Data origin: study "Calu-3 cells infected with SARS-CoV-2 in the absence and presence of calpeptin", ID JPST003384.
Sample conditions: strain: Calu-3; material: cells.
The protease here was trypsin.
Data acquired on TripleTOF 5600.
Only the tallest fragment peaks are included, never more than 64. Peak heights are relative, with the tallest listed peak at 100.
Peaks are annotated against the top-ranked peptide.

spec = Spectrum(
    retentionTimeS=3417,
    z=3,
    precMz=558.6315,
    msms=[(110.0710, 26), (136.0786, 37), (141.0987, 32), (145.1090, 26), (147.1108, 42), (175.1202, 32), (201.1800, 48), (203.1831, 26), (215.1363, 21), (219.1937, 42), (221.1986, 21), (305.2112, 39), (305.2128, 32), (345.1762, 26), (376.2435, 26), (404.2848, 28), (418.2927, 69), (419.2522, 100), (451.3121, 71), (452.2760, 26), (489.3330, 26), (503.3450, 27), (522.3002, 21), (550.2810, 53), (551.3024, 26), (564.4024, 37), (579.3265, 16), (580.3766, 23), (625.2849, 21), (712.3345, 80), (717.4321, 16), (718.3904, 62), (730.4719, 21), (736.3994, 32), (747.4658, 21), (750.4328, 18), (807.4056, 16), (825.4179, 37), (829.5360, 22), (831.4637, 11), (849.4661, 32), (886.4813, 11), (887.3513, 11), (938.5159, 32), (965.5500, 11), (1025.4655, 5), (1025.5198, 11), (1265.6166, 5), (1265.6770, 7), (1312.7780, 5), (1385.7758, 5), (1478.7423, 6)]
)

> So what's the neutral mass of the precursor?
Applying (m/z − 1.00728) × 3 yields 1672.873 Da.

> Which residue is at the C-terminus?
R, that is, arginine.

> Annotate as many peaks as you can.
ion	m/z
y1	175.1202
y5	625.2849
y6	712.3345
y7	825.4179
y9	1025.5198
b1	419.2522
b4	736.3994
b5	849.4661
y7-H2O	807.4056
b4-H2O	718.3904
b5-H2O	831.4637
b9-H2O	1265.6770
a2	522.3002
tag ion	305.2128

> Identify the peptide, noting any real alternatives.
(itraq8)-NMVSILSSFESR - confident, 99%

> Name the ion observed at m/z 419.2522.
m/z 419.2522 is identified as b1, representing the first residue (N), charge 1+.

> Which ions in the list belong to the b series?
b1, b4 and b5.

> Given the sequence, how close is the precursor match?
Computed m/z 558.6326, giving -2.1 ppm error.

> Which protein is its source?
Exocyst complex component 7 (EXOC7, Q9UPT5), residues 41 to 52.